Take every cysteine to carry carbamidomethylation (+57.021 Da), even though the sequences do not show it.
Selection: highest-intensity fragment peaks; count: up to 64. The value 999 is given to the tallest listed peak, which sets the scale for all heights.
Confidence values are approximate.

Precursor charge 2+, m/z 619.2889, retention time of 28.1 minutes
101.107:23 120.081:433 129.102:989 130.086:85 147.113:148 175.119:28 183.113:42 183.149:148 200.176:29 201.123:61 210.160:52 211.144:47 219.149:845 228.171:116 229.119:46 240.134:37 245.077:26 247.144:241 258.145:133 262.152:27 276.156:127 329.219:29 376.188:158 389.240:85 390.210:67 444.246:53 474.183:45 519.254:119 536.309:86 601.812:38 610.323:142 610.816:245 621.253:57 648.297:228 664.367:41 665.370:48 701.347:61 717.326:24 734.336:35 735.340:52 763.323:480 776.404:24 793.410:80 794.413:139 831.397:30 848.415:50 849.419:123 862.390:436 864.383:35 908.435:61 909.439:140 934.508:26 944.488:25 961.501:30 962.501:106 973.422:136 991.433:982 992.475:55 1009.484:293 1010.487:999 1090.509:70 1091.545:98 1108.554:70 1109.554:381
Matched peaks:
ion	m/z
imm(F)	120.081
y1	175.119
VE-CO internal	201.123
a2	219.149
VE internal	229.119
DE internal	245.077
b2	247.144
y2	262.152
b3	376.188
y3	390.210
EEQS internal	474.183
y4	519.254
y5	648.297
y6	763.323
y7	862.390
y8-H2O	973.422
y8	991.433
y9	1090.509
Best candidate: FVEVDEEQSR (confident)
Mods: none; Mass error: +0.8 ppm; Cleavages seen: 9 of 9; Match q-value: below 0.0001; Protein match: Small ribosomal subunit protein bS1c (KIW84_014467, A0A9D5BN94); Organism: Pisum sativum; Neutral mass: 1236.563 Da
Apparently also in the isolation window: KVTDEQFLEK, 2+, precursor 618.83. Ions: y1 147.113, b2 228.171, y2 276.156, b3 329.219, y3 389.240, b4 444.246, y4 536.309, y5 664.367, b6 701.347, y6 793.410, b7 848.415, y7 908.435, b8 961.501, y8 1009.484, y9 1108.554

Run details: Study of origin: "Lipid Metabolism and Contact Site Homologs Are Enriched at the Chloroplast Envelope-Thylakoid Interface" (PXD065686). The sample originates from Lathyrus oleraceus. Sample conditions: material: chloroplast membrane fraction; extract: sucrose gradient membrane fraction, in-gel tryptic digest. Peptides were produced with trypsin as the protease. Acquisition instrument: Orbitrap Eclipse.